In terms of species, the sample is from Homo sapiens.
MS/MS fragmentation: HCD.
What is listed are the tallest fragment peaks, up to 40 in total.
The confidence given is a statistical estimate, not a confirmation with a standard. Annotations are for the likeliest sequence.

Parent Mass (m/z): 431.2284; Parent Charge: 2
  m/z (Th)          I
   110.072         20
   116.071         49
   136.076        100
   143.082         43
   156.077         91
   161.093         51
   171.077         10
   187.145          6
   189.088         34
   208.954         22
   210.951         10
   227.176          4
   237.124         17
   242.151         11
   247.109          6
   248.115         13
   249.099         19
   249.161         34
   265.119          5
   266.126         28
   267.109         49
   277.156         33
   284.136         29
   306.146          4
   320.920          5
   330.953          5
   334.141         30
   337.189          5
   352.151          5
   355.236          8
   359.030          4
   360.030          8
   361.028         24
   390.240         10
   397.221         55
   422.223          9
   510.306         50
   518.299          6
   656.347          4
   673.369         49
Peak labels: 156.077 -> y1 +H, 284.136 -> y2 +Q, 397.221 -> y3 +I, 510.306 -> y4 +L, 673.369 -> y5 +Y, 337.189 -> y5^2, 189.088 -> b2 +ST, 352.151 -> b3 +Y, 266.126 -> y2-H2O, 267.109 -> y2-NH3, 656.347 -> y5-NH3, 171.077 -> b2-H2O, 334.141 -> b3-H2O, 161.093 -> a2, 422.223 -> p-H2O^2, 227.176 -> LI internal, 237.124 -> TY-CO internal, 242.151 -> IQ internal, 247.109 -> TY-H2O internal, 249.161 -> YL-CO internal, 265.119 -> TY internal, 277.156 -> YL internal, 355.236 -> LIQ internal, 390.240 -> YLI internal, 518.299 -> YLIQ internal, 110.072 -> immonium H, 136.076 -> immonium Y
Call: STYLIQH (98%)
Chemical formula: C39H60N10O12 | Calculated mass: 860.4392 Da | Backbone bonds with an ion: 5 of 6 | Precursor neutral mass: 860.442 Da | Stretches of unproven order: S1-T2